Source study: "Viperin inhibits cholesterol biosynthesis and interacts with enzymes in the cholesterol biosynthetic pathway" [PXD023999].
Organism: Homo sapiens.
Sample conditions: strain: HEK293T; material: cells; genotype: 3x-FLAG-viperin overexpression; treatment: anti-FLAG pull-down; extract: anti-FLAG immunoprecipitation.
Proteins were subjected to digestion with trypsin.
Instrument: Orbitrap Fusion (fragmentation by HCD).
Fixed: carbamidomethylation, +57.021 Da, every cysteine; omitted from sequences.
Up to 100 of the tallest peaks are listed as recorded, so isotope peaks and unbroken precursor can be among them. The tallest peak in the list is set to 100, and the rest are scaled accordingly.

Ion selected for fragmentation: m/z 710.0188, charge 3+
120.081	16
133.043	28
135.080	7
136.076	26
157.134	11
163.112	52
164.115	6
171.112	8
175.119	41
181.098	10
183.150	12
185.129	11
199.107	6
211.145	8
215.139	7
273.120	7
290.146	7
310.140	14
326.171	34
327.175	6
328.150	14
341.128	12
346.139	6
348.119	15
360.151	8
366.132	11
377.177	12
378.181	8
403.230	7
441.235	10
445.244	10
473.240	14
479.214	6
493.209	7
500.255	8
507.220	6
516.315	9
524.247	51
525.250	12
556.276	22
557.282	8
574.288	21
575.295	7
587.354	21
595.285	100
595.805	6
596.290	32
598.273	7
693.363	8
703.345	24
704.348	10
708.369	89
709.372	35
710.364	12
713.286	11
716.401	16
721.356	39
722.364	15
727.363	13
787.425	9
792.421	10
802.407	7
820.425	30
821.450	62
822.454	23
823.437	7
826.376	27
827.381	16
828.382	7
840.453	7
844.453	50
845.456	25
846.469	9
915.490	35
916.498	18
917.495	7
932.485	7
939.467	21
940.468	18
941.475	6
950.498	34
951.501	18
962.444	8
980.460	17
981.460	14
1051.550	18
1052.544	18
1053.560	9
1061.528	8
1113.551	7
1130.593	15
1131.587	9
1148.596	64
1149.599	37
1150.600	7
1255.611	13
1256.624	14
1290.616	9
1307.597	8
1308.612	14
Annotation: 175.12 = y1 | 290.15 = y2 | 377.18 = y3 | 524.25 = y4 | 595.29 = y5 | 708.37 = y6 | 821.45 = y7 | 950.50 = y8 | 1051.55 = y9 | 1148.60 = y10 | 211.15 = b2 | 326.17 = b3 | 473.24 = b4 | 574.29 = b5 | 721.36 = b6 | 820.43 = b7 | 980.46 = b8 | 1307.60 = b11 | 273.12 = y2-NH3 | 360.15 = y3-NH3 | 507.22 = y4-NH3 | 932.49 = y8-H2O | 1130.59 = y10-H2O | 1290.62 = y11-H2O | 556.28 = b5-H2O | 703.35 = b6-H2O | 802.41 = b7-H2O | 962.44 = b8-H2O | 183.15 = a2 | 445.24 = a4 | 693.36 = a6 | 157.13 = int(IA-CO) | 171.11 = int(PT-CO) | 181.10 = int(PT-H2O) | 185.13 = int(IA) | 199.11 = int(PT) | 310.14 = int(PTE-H2O) | 328.15 = int(PTE) | 441.24 = int(PTEI) | 120.08 = immonium F | 133.04 = immonium C(cam) | 327.18 = b3 M+1 | 525.25 = y4 M+1 | 557.28 = b5-H2O M+1 | 575.30 = b5 M+1 | 596.29 = y5 M+1 | 704.35 = b6-H2O M+1 | 709.37 = y6 M+1 | 722.36 = b6 M+1 | 822.45 = y7 M+1 | 951.50 = y8 M+1 | 981.46 = b8 M+1 | 1131.59 = y10-H2O M+1 | 1149.60 = y10 M+1 | 1150.60 = y10 M+2
Call: PLDFTFVCPTEIIAFSDR
Conf.: confident, 99%
Calculated monoisotopic mass: 2127.0347 Da | Mass error: -0.1 ppm | Explained intensity: 65% | Backbone bonds with an ion: 16 of 17 | From protein: Peroxiredoxin-1 (PRDX1, Q06830) | Location: 45-62 | Taxon: Homo sapiens | Specificity: one end was not made by the enzyme